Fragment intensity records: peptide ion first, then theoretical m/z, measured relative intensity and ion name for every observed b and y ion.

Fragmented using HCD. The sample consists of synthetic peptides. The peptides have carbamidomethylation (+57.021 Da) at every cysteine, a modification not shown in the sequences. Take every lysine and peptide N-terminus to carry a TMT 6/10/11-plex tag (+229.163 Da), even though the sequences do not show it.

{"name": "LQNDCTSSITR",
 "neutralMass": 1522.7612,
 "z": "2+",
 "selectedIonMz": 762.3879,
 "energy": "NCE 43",
 "mass": [1349.657,1181.521,1053.463,1048.493,961.461,939.420,860.413,824.393,700.383,664.362,585.356,563.315,476.283,471.313,389.251,343.254,276.167,175.119],
 "i": [150,190,180,180,90,140,300,819,869,140,190,160,140,470,110,779,220,999],
 "annotation": ["b10","y10","y9","b7","b6","y8","b5","y7","b4","y6","b3","y5","y4","b2","y3","b1","y2","y1"]}

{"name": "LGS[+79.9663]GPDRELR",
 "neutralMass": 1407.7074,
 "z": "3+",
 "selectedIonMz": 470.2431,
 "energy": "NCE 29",
 "mass": [836.375,617.805,561.263,496.742,421.728,417.246,400.276,393.217,344.690,343.254,288.203,287.177,175.119],
 "i": [10,20,80,20,809,130,40,80,20,50,999,889,360],
 "annotation": ["b6","b9^2","b8^2","b7^2","y7^2","y3","b2","y6^2","y5^2","b1","y2","y4^2","y1"]}

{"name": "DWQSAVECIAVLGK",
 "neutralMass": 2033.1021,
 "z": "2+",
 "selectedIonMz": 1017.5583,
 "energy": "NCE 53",
 "mass": [1045.515,916.473,817.404,746.367,659.335,546.381,531.276,433.297,376.276,345.197],
 "i": [10,30,90,140,180,40,180,100,70,999],
 "annotation": ["b7","b6","b5","b4","b3","y3","b2","y2","y1","b1"]}

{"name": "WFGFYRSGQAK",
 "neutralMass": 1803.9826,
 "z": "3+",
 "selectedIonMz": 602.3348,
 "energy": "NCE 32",
 "mass": [930.471,767.408,719.425,715.364,695.377,679.846,632.393,621.843,620.339,615.817,587.306,575.371,563.318,543.790,519.798,447.313,438.267,416.250,376.276,288.189],
 "i": [130,460,509,80,999,110,380,629,310,80,160,210,260,639,90,649,70,629,719,50],
 "annotation": ["b5","b4","y5","b10^2","y10^2","b9^2","y4","y9^2","b3","b8^2","b7^2","y3","b2","b6^2","y7^2","y2","y6^2","b1","y1","y3^2"]}

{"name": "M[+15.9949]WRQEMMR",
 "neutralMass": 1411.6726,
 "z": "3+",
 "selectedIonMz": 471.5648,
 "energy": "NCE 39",
 "mass": [694.301,566.242,563.285,554.267,518.744,488.747,437.200,425.705,424.226,377.206,360.197,306.159,175.119],
 "i": [290,290,50,60,290,170,430,90,20,100,20,170,999],
 "annotation": ["y5","y4","b2","b6^2","y7^2","b5^2","y3","y6^2","b4^2","b1","b3^2","y2","y1"]}

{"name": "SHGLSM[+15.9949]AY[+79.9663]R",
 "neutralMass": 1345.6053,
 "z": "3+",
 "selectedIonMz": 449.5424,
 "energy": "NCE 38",
 "mass": [723.253,636.221,624.367,511.283,489.186,454.261,418.149,362.130,356.203,318.614,317.202,312.687,256.145,227.634,175.119],
 "i": [140,70,50,679,370,200,120,20,130,20,170,70,649,999,190],
 "annotation": ["y5","y4","b4","b3","y3","b2","y2","y5^2","b5^2","y4^2","b1","b4^2","b3^2","b2^2","y1"]}

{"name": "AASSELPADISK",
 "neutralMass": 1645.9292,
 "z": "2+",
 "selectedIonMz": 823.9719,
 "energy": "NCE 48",
 "mass": [1071.552,859.509,788.435,762.456,691.419,675.351,576.392,546.308,463.308,459.276,376.276,372.244,301.207],
 "i": [10,70,80,20,40,549,140,450,280,500,270,609,999],
 "annotation": ["b9","y6","b6","y5","y4","b5","y3","b4","y2","b3","y1","b2","b1"]}

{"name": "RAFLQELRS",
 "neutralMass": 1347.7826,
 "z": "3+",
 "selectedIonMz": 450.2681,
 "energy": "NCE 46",
 "mass": [963.526,892.489,845.519,745.420,717.461,632.336,604.377,544.327,504.278,487.785,457.308,423.263,386.271,375.235,359.234,302.692,262.151,229.158,193.639,106.050],
 "i": [120,80,250,210,490,549,290,100,509,260,160,889,250,949,380,440,240,260,999,130],
 "annotation": ["y8","y7","b5","y6","b4","y5","b3","b7^2","y4","b6^2","b2","b5^2","b1","y3","b4^2","b3^2","y2","b2^2","b1^2","y1"]}